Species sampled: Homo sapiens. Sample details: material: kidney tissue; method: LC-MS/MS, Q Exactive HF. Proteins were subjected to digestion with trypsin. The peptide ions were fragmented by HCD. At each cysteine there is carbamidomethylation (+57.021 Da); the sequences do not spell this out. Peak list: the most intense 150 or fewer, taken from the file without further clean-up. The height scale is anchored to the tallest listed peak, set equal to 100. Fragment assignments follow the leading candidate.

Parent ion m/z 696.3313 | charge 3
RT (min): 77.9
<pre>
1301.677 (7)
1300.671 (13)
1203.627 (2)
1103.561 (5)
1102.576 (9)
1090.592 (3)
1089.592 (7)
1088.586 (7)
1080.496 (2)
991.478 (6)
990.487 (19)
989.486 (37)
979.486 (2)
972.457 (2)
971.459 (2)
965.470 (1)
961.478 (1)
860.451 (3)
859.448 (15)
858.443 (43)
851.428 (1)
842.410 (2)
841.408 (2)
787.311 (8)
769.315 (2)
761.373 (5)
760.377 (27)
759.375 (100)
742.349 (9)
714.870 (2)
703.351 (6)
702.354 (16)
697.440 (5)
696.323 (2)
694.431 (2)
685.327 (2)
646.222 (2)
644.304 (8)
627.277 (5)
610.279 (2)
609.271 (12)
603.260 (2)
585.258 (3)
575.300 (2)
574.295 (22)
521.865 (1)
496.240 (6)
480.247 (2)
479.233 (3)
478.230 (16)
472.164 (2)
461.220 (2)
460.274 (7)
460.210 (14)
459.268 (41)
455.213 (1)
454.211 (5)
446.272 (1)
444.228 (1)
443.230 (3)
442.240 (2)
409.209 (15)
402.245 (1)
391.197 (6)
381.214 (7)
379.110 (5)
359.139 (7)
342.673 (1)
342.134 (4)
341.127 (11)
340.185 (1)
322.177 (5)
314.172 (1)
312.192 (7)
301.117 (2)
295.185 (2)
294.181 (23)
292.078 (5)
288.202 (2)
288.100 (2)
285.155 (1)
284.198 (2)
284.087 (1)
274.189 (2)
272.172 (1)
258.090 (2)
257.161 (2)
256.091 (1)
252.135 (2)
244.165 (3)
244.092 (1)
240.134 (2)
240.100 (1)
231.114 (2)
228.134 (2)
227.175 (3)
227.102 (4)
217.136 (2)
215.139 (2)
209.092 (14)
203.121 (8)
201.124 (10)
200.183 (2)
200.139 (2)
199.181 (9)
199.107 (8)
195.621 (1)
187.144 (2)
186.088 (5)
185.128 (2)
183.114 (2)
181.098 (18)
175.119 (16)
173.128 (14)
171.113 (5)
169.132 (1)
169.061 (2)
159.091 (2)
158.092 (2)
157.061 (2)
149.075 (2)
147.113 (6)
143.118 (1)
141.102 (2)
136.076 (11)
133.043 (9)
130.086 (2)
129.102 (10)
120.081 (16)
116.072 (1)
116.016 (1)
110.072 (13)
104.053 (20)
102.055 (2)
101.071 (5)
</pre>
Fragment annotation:
175.12: y1
274.19: y2
402.25: y3
459.27: y4
574.30: y5
702.35: y6
759.38: y7
858.44: y8
989.49: y9
1102.58: y10
1203.63: y11
1300.67: y12
209.09: b2
322.18: b3
409.21: b4
496.24: b5
627.28: b6
787.31: b7
158.09: y1-NH3
257.16: y2-NH3
442.24: y4-NH3
685.33: y6-NH3
342.67: y6-H2O²⁺
742.35: y7-NH3
972.46: y9-NH3
391.20: b4-H2O
478.23: b5-H2O
609.27: b6-H2O
1080.50: b10-H2O
181.10: a2
294.18: a3
381.21: a4
171.11: int(PT-CO)
173.13: int(LS-CO)
183.11: int(LS-H2O)
186.09: int(GQ)
187.14: int(TI-CO)
199.11: int(PT)
200.14: int(QV-CO)
201.12: int(LS)
203.12: int(MV-CO)
215.14: int(TI)
228.13: int(QV)
231.11: int(MV)
244.09: int(QD)
258.09: int(CP)
285.16: int(VGQ)
292.08: int(MC)
301.12: int(GQD)
312.19: int(PTI)
341.13: int(CPT-H2O)
359.14: int(CPT)
379.11: int(SMC)
443.23: int(PTIM)
101.07: immonium Q
104.05: immonium M
133.04: immonium C(cam)
295.19: a3 isotope
342.13: int(CPT-H2O) isotope
460.27: y4 isotope
479.23: b5-H2O isotope
575.30: y5 isotope
610.28: b6-H2O isotope
703.35: y6 isotope
760.38: y7 isotope
859.45: y8 isotope
860.45: y8 2nd isotope
990.49: y9 isotope
1301.68: y12 isotope
ID: (pyro)-QPLSSMCPTIMVGQDGQVR
Confidence in the match: high
Formula: C86H143N25O29S3; Theoretical neutral mass: 2085.9646 Da; Error: +3.6 ppm; Share of listed intensity explained: 76%; Precursor neutral mass: 2085.972 Da